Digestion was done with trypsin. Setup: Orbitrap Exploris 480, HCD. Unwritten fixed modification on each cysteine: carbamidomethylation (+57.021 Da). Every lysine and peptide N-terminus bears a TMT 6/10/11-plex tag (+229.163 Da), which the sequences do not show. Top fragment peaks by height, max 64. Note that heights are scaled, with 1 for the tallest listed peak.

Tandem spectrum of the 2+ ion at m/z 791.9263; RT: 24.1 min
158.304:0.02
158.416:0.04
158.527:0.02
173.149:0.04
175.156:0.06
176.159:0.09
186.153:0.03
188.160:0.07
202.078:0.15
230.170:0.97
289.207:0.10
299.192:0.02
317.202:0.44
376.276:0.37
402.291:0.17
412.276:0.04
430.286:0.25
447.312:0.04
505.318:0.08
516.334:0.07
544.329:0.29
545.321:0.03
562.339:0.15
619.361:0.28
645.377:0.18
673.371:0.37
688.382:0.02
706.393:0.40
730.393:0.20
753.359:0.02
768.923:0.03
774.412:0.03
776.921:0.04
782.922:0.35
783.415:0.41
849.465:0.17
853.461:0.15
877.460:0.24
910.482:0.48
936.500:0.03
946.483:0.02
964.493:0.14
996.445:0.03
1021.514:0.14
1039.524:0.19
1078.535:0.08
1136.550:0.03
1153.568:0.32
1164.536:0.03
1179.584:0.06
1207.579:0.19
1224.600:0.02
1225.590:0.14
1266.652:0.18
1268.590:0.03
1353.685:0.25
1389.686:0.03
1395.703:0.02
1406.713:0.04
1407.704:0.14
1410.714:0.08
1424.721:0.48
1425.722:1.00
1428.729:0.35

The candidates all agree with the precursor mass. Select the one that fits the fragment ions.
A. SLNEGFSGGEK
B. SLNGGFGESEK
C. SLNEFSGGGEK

Candidate A: SLNEGFSGGEK.

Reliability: 0.99
Marked peaks:
230.170 → intact tag
289.207 → a1
317.202 → b1
376.276 → y1
402.291 → a2
412.276 → b2-H2O
430.286 → b2
505.318 → y2
516.334 → a3
544.329 → b3
562.339 → y3
619.361 → y4
645.377 → a4
673.371 → b4
688.382 → y5-H2O
706.393 → y5
730.393 → b5
782.922 → precursor-H2O²⁺
783.415 → precursor-NH3²⁺
849.465 → a6
853.461 → y6
877.460 → b6
910.482 → y7
936.500 → a7
946.483 → b7-H2O
964.493 → b7
1021.514 → b8
1039.524 → y8
1078.535 → b9
1136.550 → y9-NH3
1153.568 → y9
1179.584 → a10
1207.579 → b10
1266.652 → y10